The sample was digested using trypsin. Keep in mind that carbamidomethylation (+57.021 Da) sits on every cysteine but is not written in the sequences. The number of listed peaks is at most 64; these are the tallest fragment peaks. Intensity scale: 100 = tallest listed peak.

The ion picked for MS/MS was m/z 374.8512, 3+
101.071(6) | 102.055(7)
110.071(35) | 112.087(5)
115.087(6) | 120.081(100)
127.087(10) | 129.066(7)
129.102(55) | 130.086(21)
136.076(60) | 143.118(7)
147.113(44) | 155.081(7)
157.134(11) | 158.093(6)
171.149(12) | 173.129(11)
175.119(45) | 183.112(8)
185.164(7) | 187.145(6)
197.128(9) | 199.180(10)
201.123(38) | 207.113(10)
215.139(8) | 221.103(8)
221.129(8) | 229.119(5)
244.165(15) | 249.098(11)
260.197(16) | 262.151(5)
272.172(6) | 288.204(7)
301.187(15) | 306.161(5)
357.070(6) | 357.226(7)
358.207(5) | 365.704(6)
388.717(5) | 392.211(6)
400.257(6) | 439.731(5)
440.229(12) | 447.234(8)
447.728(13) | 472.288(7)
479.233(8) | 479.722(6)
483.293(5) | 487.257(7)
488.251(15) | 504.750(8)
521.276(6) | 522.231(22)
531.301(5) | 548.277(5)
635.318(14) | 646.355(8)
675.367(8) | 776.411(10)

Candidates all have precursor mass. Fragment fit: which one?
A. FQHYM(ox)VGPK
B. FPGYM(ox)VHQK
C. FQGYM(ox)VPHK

A

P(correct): 0.99
Matched peaks: {"101.071": "immonium Q", "110.071": "immonium H", "120.081": "immonium F", "129.102": "y1-H2O", "130.086": "y1-NH3", "136.076": "immonium Y", "147.113": "y1", "244.165": "y2", "301.187": "y3", "400.257": "y4", "479.722": "b8-H2O++", "483.293": "y5-CH4SO", "646.355": "y6-CH4SO"}